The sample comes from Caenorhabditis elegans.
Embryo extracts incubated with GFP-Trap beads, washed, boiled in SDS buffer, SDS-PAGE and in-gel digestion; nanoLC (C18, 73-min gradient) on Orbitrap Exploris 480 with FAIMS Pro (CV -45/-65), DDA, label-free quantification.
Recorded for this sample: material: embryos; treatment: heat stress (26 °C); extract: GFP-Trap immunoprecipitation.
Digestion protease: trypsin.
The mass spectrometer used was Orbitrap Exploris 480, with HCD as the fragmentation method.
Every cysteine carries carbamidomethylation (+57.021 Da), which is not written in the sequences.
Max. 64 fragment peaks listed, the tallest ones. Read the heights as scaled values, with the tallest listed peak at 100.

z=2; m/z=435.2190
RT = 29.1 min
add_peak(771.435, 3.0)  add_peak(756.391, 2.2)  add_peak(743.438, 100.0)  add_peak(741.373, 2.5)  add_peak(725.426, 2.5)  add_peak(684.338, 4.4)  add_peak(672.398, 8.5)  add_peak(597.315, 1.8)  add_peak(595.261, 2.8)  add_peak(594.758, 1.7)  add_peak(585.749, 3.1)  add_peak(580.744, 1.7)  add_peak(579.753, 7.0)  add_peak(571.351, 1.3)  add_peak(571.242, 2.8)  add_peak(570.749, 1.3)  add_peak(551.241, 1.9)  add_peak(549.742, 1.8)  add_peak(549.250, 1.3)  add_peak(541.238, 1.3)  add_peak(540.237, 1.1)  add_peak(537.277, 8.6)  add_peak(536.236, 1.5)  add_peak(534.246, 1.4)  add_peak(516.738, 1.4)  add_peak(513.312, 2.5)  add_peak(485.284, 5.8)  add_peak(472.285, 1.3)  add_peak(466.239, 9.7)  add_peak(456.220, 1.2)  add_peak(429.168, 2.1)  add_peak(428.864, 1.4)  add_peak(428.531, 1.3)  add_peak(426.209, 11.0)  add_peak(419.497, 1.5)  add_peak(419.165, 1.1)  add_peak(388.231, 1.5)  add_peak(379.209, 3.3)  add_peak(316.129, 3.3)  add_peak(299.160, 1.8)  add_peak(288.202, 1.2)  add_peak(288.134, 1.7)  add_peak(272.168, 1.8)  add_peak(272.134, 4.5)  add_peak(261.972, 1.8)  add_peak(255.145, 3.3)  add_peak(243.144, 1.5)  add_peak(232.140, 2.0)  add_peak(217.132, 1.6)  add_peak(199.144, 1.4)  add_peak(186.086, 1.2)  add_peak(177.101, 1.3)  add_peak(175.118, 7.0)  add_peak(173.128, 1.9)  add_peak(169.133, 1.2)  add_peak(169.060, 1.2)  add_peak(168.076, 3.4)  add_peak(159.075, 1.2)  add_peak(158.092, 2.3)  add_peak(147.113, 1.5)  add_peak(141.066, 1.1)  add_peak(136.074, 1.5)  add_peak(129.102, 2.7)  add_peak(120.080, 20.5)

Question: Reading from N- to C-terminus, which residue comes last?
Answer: R (arginine).

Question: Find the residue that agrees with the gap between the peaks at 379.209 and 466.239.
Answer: Subtraction gives 87.030, which matches the residue mass of serine (S) (87.032).

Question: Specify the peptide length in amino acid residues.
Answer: Its length is 8 residues.

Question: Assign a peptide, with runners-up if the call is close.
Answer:
* QGFASFGR | very strong

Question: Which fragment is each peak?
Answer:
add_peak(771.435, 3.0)[?]  add_peak(756.391, 2.2)[?]  add_peak(743.438, 100.0)[?]  add_peak(741.373, 2.5)[y7]  add_peak(725.426, 2.5)[?]  add_peak(684.338, 4.4)[y6]  add_peak(672.398, 8.5)[?]  add_peak(597.315, 1.8)[?]  add_peak(595.261, 2.8)[?]  add_peak(594.758, 1.7)[?]  add_peak(585.749, 3.1)[?]  add_peak(580.744, 1.7)[?]  add_peak(579.753, 7.0)[?]  add_peak(571.351, 1.3)[?]  add_peak(571.242, 2.8)[?]  add_peak(570.749, 1.3)[?]  add_peak(551.241, 1.9)[?]  add_peak(549.742, 1.8)[?]  add_peak(549.250, 1.3)[?]  add_peak(541.238, 1.3)[?]  add_peak(540.237, 1.1)[?]  add_peak(537.277, 8.6)[y5]  add_peak(536.236, 1.5)[?]  add_peak(534.246, 1.4)[?]  add_peak(516.738, 1.4)[?]  add_peak(513.312, 2.5)[?]  add_peak(485.284, 5.8)[?]  add_peak(472.285, 1.3)[?]  add_peak(466.239, 9.7)[y4]  add_peak(456.220, 1.2)[?]  add_peak(429.168, 2.1)[?]  add_peak(428.864, 1.4)[?]  add_peak(428.531, 1.3)[?]  add_peak(426.209, 11.0)[precursor-H2O²⁺]  add_peak(419.497, 1.5)[?]  add_peak(419.165, 1.1)[?]  add_peak(388.231, 1.5)[?]  add_peak(379.209, 3.3)[y3]  add_peak(316.129, 3.3)[b3-NH3]  add_peak(299.160, 1.8)[?]  add_peak(288.202, 1.2)[?]  add_peak(288.134, 1.7)[?]  add_peak(272.168, 1.8)[?]  add_peak(272.134, 4.5)[?]  add_peak(261.972, 1.8)[?]  add_peak(255.145, 3.3)[?]  add_peak(243.144, 1.5)[?]  add_peak(232.140, 2.0)[y2]  add_peak(217.132, 1.6)[?]  add_peak(199.144, 1.4)[?]  add_peak(186.086, 1.2)[b2]  add_peak(177.101, 1.3)[?]  add_peak(175.118, 7.0)[y1]  add_peak(173.128, 1.9)[?]  add_peak(169.133, 1.2)[?]  add_peak(169.060, 1.2)[b2-NH3]  add_peak(168.076, 3.4)[b2-H2O]  add_peak(159.075, 1.2)[?]  add_peak(158.092, 2.3)[a2]  add_peak(147.113, 1.5)[?]  add_peak(141.066, 1.1)[?]  add_peak(136.074, 1.5)[?]  add_peak(129.102, 2.7)[?]  add_peak(120.080, 20.5)[imm F]

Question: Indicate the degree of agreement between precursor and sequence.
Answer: The theoretical m/z is 435.2169, which gives an error of +4.9 ppm.

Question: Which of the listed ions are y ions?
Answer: y1, y2, y3, y4, y5, y6 and y7.

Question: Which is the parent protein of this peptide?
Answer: Cytotoxic granule-associated RNA binding protein tiar-1 (tiar-1, Q95QV8), residues 258 to 265.